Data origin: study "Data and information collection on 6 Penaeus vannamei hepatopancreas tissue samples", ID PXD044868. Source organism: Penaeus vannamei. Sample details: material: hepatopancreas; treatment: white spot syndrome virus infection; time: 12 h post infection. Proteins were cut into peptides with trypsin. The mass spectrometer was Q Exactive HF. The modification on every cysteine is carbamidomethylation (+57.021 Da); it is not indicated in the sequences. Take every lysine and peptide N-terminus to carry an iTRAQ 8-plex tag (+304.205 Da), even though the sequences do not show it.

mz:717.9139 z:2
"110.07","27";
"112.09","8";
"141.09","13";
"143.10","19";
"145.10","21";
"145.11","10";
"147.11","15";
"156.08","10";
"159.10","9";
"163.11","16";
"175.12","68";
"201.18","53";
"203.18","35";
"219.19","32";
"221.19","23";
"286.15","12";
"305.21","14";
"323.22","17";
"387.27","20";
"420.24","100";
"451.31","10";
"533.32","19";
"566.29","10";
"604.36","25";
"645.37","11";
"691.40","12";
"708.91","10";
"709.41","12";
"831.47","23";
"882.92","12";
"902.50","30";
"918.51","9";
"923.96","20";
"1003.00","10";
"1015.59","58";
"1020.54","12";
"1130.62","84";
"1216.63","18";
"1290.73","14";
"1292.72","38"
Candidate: DLASVQTLQR (firm)
Modified residues: only the fixed ones
Chemical formula: C54[13C]7H107N18[15N]O20
Precursor mass error: -0.9 ppm
Matched intensity: 41%
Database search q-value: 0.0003
Protein: Spectrin alpha chain (C7M84_018870, A0A3R7LUE4)
Location: 290-299
Neutral mass: 1433.813 Da
Stretches of unproven order: T7-Q9
Assigned peaks: {"immonium R-NH3": 112.09, "y1+": 175.12, "y2-NH3+": 286.15, "b1+": 420.24, "b2+": 533.32, "b3+": 604.36, "y5+": 645.37, "b4+": 691.40, "parent-H2O++": 708.91, "parent-NH3++": 709.41, "y7+": 831.47, "y8+": 902.50, "b6+": 918.51, "y9+": 1015.59}